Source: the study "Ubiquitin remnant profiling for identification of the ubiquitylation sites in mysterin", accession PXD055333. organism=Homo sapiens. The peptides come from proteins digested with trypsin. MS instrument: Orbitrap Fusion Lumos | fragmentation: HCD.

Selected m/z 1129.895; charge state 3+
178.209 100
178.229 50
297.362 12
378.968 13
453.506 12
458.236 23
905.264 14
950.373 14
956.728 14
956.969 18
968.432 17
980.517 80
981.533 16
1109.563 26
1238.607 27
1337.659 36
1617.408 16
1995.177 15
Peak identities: {"y4": 458.236, "y9": 980.517, "y10 +E": 1109.563, "y11 +E": 1238.607, "y12 +V": 1337.659, "b8": 968.432}
Possible sequences:
1. FPYESWGTPFQQLK[GG]QVVEEPSPQLPADR	60%
Precursor neutral mass: 3386.663 Da